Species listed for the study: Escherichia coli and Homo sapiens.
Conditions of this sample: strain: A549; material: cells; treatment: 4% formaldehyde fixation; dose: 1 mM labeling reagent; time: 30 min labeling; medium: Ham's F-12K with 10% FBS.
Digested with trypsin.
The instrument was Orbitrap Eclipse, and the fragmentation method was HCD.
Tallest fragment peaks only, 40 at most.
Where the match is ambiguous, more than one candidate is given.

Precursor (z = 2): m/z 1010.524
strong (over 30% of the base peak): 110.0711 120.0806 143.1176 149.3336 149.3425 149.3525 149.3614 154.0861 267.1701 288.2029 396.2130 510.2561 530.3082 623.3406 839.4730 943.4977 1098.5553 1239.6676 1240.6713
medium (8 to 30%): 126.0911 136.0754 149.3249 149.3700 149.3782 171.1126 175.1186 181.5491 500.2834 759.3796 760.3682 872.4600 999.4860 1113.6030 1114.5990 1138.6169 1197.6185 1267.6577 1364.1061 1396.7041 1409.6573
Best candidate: PLE[Carbamidomethyl]NLEEEGLPKNPDLR
Probability: 20%
Other contenders: [Carbamidomethyl]-PLENLEEEGLPKNPDLR (15%)
The doubt is over which residue is modified.
Neutral mass: 2019.033 Da
Fragment annotation (first sequence): y1 175.12, y2 288.20, y4 500.28, y7 839.47, y10 1138.62, y11 1267.66, y12 1396.70